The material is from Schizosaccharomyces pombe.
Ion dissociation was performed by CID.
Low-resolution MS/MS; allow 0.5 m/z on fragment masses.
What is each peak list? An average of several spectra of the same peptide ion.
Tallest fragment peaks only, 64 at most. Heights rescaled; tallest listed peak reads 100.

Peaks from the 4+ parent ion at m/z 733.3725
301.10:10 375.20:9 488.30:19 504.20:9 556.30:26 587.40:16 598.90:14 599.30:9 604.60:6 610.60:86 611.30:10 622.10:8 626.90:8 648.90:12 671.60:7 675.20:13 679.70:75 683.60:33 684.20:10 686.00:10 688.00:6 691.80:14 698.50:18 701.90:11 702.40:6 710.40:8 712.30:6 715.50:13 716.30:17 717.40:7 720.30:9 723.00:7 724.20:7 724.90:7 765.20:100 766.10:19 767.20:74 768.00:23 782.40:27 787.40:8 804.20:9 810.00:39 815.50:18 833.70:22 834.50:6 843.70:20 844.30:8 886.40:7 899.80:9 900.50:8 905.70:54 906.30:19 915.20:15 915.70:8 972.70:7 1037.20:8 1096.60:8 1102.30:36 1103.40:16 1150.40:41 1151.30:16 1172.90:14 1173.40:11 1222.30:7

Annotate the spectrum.
375.20 (y3 +AER) | 488.30 (y4 +I) | 587.40 (y5 +V) | 716.30 (y6 +E) | 787.40 (y7 +A) | 900.50 (y8 +L) | 1096.60 (y10 +PV) | 626.90 (y11^2+ +R) | 683.60 (y12^2+ +L) | 765.20 (y13^2+ +Y) | 833.70 (y14^2+ +H) | 556.30 (y14^3+) | 915.20 (y15^2+ +Y) | 610.60 (y15^3+) | 972.70 (y16^2+ +D) | 648.90 (y16^3+) | 1037.20 (y17^2+ +E) | 691.80 (y17^3+) | 1150.40 (y19^2+ +PE) | 767.20 (y19^3+) | 810.00 (y20^3+ +K) | 843.70 (y21^3+ +T) | 905.70 (y22^3+ +W) | 504.20 (b4) | 1102.30 (b9) | 701.90 (b11^2+ +YH) | 715.50 (b17^3+) | 1172.90 (b19^2+ +AE) | 1222.30 (b20^2+ +V) | 712.30 (b6-NH3) | 717.40 (y6 13C) | 1103.40 (b9 13C)

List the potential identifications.
SEWTKPEEDYHYLRPVLAEVIAER
Posterior probability: 99%

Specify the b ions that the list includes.
b4, b9, b11, b17, b19 and b20.

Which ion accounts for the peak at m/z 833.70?
m/z 833.70: y14^2+, the last 14 residues (HYLRPVLAEVIAER), charge 2+.

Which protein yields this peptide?
Cytochrome b-c1 complex subunit 7 (qcr7, O74533), residues 86 to 109.